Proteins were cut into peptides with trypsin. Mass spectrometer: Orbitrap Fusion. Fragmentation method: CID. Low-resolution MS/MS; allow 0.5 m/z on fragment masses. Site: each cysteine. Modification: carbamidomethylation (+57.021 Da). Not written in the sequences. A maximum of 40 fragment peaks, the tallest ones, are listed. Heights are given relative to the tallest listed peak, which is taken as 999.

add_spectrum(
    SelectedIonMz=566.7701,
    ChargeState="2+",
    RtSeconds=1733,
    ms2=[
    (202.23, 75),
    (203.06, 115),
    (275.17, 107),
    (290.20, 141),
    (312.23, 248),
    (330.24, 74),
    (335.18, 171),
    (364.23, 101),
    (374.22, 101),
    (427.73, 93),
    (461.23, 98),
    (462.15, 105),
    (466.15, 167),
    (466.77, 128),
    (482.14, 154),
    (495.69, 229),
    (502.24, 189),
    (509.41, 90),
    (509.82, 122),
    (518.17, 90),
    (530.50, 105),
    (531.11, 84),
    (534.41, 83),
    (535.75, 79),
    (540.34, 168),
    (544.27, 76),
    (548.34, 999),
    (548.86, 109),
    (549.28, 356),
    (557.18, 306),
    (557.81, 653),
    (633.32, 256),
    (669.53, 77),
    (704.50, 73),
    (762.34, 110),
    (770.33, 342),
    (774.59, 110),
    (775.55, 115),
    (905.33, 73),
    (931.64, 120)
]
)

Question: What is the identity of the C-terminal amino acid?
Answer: That is arginine (R).

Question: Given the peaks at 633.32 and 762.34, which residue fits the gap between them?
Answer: The match is glutamate (E): gap 129.02, residue mass 129.04.

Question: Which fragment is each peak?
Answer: 374.22: y3+, 466.77: y8++, 482.14: b5-H2O+, 502.24: y4+, 557.81: p-H2O++, 633.32: y5+, 762.34: y6+

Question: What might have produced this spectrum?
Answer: EAVAEMQQAR (0.99)

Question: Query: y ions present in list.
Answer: y3, y4, y5, y6 and y8.

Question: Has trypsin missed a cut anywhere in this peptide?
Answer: Missed sites: 0.

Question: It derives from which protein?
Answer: GB1/RHD3-type G domain-containing protein (AB1Y20_011372, A0AB34IQB0), residues 833 to 842.

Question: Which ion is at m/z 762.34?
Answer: Assignment for m/z 762.34: y6+, i.e. the last 6 residues (EMQQAR), charge 1+.